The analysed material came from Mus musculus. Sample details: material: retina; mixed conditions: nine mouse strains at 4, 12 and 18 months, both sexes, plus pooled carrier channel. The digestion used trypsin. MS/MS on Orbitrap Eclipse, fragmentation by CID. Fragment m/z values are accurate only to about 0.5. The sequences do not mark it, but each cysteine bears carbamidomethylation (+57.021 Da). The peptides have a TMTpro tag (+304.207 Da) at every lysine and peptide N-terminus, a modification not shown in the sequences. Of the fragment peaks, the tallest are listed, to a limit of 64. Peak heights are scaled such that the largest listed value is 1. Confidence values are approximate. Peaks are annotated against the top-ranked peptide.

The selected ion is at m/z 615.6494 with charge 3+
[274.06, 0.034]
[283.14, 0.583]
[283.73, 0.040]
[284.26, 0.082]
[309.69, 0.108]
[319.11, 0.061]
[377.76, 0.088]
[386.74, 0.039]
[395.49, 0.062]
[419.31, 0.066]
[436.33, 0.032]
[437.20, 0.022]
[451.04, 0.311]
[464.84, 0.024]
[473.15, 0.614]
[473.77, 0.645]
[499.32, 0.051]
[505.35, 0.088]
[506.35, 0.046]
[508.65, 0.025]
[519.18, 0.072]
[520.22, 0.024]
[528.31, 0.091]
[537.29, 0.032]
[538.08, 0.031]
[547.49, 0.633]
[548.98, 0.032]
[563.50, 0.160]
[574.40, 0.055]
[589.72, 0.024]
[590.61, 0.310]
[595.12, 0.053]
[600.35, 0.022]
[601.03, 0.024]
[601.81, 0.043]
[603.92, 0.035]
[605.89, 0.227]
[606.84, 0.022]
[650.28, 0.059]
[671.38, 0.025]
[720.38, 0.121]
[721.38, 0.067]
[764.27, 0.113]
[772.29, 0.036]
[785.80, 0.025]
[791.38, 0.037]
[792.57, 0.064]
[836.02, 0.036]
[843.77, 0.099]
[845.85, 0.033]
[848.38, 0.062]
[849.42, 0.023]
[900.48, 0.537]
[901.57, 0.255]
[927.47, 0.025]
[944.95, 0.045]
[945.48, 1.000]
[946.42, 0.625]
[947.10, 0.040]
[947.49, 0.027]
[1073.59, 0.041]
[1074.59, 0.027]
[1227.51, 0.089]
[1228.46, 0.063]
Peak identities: 319.11 y3, 505.35 y4, 720.38 y6, 791.38 y7, 848.38 y8, 945.48 y9, 473.15 y9 2+, 1073.59 y10, 537.29 y10 2+, 1227.51 y12, 419.31 b1, 547.49 b2, 309.69 b3 2+, 900.48 b6, 451.04 b6 2+, 499.32 b7 2+, 563.50 b9 2+, 764.27 b12 2+, 792.57 b13 2+, 836.02 b14 2+, 927.47 y9-H2O, 600.35 b3-H2O, 721.38 y6 isotope, 849.42 y8 isotope, 901.57 b6 isotope, 946.42 y9 isotope, 1074.59 y10 isotope, 1228.46 y12 isotope
Ranking: {"NQAPGQPGASQWGSR": 0.99}
Elemental formula: C72[13C]7H122N24[15N]2O25 | Mass error: +0.7 ppm | Share of listed intensity explained: 63% | Bond coverage: 12 of 14 | Source protein: DAZ-associated protein 1 (Dazap1, Q9JII5) | Protein positions: 195-209 | Neutral mass: 1843.926 Da